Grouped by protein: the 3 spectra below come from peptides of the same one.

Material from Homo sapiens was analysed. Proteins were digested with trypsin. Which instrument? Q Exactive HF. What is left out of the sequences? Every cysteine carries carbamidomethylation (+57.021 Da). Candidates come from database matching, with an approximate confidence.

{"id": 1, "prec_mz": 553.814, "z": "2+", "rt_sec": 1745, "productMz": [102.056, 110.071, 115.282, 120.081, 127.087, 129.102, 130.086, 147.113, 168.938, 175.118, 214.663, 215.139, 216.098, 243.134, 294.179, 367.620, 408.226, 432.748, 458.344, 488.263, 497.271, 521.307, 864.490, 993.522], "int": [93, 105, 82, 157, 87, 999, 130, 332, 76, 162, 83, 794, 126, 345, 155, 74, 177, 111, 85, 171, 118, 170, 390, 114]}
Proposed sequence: IESQKLNFK (confidence 99%)
Ion assignments: 147.113 -> y1; 294.179 -> y2; 408.226 -> y3; 521.307 -> y4; 864.490 -> y7; 432.748 -> y7++; 993.522 -> y8; 497.271 -> y8++; 243.134 -> b2; 129.102 -> y1-H2O; 130.086 -> y1-NH3; 488.263 -> y8-H2O++; 215.139 -> a2; 216.098 -> internal SQ; 102.056 -> imm(E); 120.081 -> imm(F)

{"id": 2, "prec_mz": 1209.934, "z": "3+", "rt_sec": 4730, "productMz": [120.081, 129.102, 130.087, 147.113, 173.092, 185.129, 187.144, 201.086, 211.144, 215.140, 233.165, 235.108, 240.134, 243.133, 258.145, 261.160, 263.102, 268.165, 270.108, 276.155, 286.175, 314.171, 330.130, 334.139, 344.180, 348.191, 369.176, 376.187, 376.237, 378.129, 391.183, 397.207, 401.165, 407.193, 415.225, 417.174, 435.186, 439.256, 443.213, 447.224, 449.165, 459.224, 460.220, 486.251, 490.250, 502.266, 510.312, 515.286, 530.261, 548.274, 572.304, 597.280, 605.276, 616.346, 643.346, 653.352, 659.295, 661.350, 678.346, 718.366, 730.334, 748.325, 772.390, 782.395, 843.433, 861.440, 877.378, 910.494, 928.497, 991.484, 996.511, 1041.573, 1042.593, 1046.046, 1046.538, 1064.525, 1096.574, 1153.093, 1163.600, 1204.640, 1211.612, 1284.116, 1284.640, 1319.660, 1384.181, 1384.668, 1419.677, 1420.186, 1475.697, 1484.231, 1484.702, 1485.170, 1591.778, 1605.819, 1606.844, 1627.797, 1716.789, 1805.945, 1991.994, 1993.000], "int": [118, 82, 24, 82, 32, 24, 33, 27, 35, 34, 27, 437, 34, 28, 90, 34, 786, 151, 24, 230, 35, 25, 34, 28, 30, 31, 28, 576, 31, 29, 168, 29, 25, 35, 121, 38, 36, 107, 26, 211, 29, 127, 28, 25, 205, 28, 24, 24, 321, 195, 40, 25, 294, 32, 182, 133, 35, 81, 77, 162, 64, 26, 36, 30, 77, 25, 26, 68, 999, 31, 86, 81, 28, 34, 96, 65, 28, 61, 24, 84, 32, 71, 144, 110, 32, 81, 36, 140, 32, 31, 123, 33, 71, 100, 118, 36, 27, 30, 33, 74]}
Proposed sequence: DFIATLEAEAFDDVVGETVGKTDYIPLLDVDEK (confidence 99%)
Ion assignments: 147.113 -> y1; 276.155 -> y2; 391.183 -> y3; 490.250 -> y4; 605.276 -> y5; 718.366 -> y6; 928.497 -> y8; 1041.573 -> y9; 1204.640 -> y10; 1319.660 -> y11; 1605.819 -> y14; 1805.945 -> y16; 1991.994 -> y18; 996.511 -> y18++; 1046.046 -> y19++; 1153.093 -> y21++; 1384.181 -> y25++; 1419.677 -> y26++; 1484.231 -> y27++; 263.102 -> b2; 376.187 -> b3; 447.224 -> b4; 548.274 -> b5; 661.350 -> b6; 861.440 -> b8; 129.102 -> y1-H2O; 130.087 -> y1-NH3; 258.145 -> y2-H2O; 910.494 -> y8-H2O; 1475.697 -> y27-NH3++; 530.261 -> b5-H2O; 643.346 -> b6-H2O; 772.390 -> b7-H2O; 843.433 -> b8-H2O; 235.108 -> a2; 348.191 -> a3; 173.092 -> internal AT; 185.129 -> internal IA; 187.144 -> internal TL-CO; 201.086 -> internal EA; 211.144 -> internal IP; 215.140 -> internal TL; 233.165 -> internal FI-CO; 243.133 -> internal LE; 261.160 -> internal FI; 268.165 -> internal IAT-H2O; 286.175 -> internal IAT; 314.171 -> internal LEA; 330.130 -> internal EAE; 334.139 -> internal AFD; 344.180 -> internal TLE; 378.129 -> internal FDD; 401.165 -> internal EAEA; 439.256 -> internal PLLD; 443.213 -> internal LEAE; 449.165 -> internal AFDD; 653.352 -> internal PLLDVD; 120.081 -> imm(F); 1993.000 -> y18 M+1

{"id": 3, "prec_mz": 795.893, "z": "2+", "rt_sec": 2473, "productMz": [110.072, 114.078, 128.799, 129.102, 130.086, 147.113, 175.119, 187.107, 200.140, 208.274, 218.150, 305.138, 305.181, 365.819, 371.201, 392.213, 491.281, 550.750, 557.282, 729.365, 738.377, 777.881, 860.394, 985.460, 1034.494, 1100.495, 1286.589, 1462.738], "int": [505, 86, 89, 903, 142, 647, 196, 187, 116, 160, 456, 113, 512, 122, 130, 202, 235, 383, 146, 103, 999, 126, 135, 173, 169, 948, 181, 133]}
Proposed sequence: DVRWPTETDVSSAK (confidence 99%)
Ion assignments: 147.113 -> y1; 218.150 -> y2; 305.181 -> y3; 392.213 -> y4; 491.281 -> y5; 1034.494 -> y10; 738.377 -> y13++; 371.201 -> b3; 557.282 -> b4; 985.460 -> b8; 1100.495 -> b9; 550.750 -> b9++; 1286.589 -> b11; 129.102 -> y1-H2O; 130.086 -> y1-NH3; 200.140 -> y2-H2O; 729.365 -> y13-H2O++; 187.107 -> a2

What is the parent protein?
Microtubule-associated protein 4 (MAP4, P27816).

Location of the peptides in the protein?
DFIATLEAEAFDDVVGETVGKTDYIPLLDVDEK (24-56), DVRWPTETDVSSAK (319-332), IESQKLNFK (1056-1064).

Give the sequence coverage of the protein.
Coverage: 56 of 1152 residues, 5%.